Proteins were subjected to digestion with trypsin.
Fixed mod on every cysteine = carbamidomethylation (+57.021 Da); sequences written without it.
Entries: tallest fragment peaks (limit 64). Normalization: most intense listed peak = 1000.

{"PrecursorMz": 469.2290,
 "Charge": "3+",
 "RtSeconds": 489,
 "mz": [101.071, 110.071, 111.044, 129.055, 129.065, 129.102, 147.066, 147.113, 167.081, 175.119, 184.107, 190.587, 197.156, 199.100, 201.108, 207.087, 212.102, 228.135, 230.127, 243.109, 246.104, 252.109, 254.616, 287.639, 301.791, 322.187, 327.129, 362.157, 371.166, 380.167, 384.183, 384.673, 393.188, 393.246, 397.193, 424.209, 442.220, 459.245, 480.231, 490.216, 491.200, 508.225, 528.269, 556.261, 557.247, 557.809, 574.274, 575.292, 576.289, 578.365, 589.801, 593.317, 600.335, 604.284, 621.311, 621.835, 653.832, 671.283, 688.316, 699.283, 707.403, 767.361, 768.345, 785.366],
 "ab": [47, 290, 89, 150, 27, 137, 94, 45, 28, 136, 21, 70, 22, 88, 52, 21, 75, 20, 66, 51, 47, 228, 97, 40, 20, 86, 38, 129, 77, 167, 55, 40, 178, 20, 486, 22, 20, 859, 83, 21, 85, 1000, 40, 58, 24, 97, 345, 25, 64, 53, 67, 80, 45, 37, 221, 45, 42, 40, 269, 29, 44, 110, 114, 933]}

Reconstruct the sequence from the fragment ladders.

Precursor m/z 469.2290, charge 3+, neutral mass 1404.665 Da.

From the C-terminus, the y series, with water plus one proton (19.018) as its origin:
y1 175.119: +156.101 = R
y2 322.187: +147.068 = F
y3 459.245: +137.058 = H
y4 574.274: +115.029 = tentatively D
y5 688.316: +114.042 = N
y6 785.366: +97.050 = P
The last y ion falls 620.31 short of MH+, which corresponds to an unread stretch

Here is the b series, read from the N-terminus and starting from a proton (1.007):
b2 252.109: +251.102 = a gap that may be H + N (this step gives no order)
b3 380.167: +128.058 = Q
b4 508.225: +128.058 = Q
b5 621.311: +113.086 = L/I

These singly charged ions give only part of the sequence: <251.102>QQLPN<115.029>HFR. L = Leu or Ile.

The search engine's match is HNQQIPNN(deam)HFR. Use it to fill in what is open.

251.102: HN, 251.102 by calculation
115.029: N(deam), 115.027 by calculation
Calculated mass 1404.665 Da; observed 1404.665 Da.

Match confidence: confident, 99%
Annotation:
ion	m/z
y1	175.12
y2	322.19
y3	459.25
y3^2	230.13
y4	574.27
y4^2	287.64
y5	688.32
y6	785.37
y6^2	393.19
b2	252.11
b3	380.17
b3^2	190.59
b4	508.23
b4^2	254.62
b5	621.31
y3-NH3	442.22
y4-H2O	556.26
y4-NH3	557.25
y5-NH3	671.28
y6-NH3	768.35
y6-NH3^2	384.67
b3-H2O	362.16
b4-H2O	490.22
b4-NH3	491.20
b4-NH3^2	246.10
b5-NH3	604.28
a4	480.23
a5	593.32
int(PN-CO)	184.11
int(PN)	212.10
int(NQ)	243.11
int(PNN(deam))	327.13
int(NQQ)	371.17
Imm-Q	101.07
Imm-H	110.07